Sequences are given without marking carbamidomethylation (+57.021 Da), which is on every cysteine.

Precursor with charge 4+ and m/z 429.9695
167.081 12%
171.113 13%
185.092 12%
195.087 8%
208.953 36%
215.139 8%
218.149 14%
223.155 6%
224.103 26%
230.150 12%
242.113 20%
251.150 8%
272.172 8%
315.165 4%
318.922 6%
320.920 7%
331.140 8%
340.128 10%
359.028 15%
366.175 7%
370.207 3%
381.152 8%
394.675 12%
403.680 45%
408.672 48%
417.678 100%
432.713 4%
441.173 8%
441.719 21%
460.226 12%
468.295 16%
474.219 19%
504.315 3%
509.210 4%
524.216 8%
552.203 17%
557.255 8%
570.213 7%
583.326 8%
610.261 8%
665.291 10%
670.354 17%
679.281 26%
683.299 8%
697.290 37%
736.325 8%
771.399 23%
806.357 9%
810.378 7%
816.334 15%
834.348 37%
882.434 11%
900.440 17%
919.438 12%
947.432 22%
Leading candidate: VKSATCGLETSDHIAK [fairly high, 90%]
Mods: only the fixed ones
Monoisotopic mass: 1715.8512 Da
Cleavages seen: 6 of 15
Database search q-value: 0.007
From protein: Leucine-rich repeat-containing protein DDB_G0290503 isoform X1 (LOC106569441, A0ABM3CUI0)
Order not shown by the fragments: V1-L8, H13-I14, A15-K16
Matched peaks: 218.149 is y2; 441.719 is y8-H2O²⁺; 468.295 is y4; 583.326 is y5; 670.354 is y6; 771.399 is y7; 882.434 is y8-H2O; 900.440 is y8

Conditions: The origin of the sample is Salmo salar. Proteolysis: trypsin. MS/MS acquired on Q Exactive.